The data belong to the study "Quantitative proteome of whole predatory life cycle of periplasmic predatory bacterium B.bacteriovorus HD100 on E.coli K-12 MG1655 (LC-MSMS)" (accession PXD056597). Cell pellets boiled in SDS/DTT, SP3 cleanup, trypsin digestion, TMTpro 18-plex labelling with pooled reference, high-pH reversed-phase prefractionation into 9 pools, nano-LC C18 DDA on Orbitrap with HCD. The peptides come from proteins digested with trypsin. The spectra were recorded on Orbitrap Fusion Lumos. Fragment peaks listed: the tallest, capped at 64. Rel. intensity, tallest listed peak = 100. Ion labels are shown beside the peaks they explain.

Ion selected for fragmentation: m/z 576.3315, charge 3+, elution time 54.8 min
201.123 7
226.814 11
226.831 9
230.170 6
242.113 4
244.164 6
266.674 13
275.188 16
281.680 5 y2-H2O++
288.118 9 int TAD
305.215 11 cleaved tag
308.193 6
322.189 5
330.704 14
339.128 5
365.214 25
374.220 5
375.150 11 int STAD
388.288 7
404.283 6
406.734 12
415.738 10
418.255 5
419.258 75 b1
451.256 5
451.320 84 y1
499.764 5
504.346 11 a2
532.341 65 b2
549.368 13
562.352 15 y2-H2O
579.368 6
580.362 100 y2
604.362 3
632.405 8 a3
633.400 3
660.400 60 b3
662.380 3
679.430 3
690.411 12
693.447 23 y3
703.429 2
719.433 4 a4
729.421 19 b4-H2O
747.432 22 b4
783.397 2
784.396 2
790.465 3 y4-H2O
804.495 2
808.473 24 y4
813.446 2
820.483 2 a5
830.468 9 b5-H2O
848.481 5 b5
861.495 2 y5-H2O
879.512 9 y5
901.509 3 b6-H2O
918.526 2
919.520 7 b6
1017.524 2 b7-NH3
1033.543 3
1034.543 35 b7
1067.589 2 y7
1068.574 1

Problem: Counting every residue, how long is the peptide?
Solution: A total of 10 residues.

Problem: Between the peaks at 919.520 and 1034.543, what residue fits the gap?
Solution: The two peaks differ by 115.023; this matches aspartate (D), residue mass 115.027.

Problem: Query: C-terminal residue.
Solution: K, lysine.

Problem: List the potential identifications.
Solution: (+304.21)-NLQSTADLEK(+304.21)
Estimated confidence: 99%
Other contenders: -

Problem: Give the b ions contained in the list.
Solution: b1, b2, b3, b4, b5, b6 and b7.

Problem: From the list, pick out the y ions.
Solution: y1, y2, y3, y4, y5 and y7.